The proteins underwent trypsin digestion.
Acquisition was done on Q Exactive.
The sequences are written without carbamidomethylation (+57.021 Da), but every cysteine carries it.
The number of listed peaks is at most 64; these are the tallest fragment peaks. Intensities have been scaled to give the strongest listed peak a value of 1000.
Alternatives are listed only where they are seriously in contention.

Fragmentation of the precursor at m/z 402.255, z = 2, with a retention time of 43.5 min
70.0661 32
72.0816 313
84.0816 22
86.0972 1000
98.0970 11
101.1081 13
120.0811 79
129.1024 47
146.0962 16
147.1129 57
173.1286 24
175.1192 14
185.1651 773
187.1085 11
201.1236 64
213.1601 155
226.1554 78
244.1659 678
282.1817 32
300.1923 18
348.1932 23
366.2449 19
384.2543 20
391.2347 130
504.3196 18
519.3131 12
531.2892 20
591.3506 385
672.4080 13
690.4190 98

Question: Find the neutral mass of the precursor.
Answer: 802.495 Da. Working: subtract the proton mass 1.00728 from the m/z, then multiply by 2.

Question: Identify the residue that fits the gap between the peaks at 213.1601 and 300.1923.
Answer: Observed difference: 87.0322. Matching residue: serine (S). Residue mass: 87.0320.

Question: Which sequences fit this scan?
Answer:
  LVSLFPK [confident]

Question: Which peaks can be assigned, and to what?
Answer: 70.0661 immonium P | 72.0816 immonium V | 84.0816 immonium K-NH3 | 86.0972 immonium L/I | 101.1081 immonium K | 120.0811 immonium F | 129.1024 y_1-H2O+ | 147.1129 y_1+ | 173.1286 int. SL-CO | 185.1651 a_2+ | 187.1085 int. VS | 201.1236 int. SL | 213.1601 b_2+ | 226.1554 y_2-H2O+ | 244.1659 y_2+ | 282.1817 b_3-H2O+ | 300.1923 b_3+ | 348.1932 int. SLF | 391.2347 y_3+ | 504.3196 y_4+ | 591.3506 y_5+ | 672.4080 y_6-H2O+ | 690.4190 y_6+

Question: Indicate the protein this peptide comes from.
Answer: Arginine N-succinyltransferase (astA, Q7N2G8), residues 335 to 341.

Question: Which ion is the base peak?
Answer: At m/z 86.0972 the ion is immonium L/I, which denotes the immonium ion of leucine or isoleucine.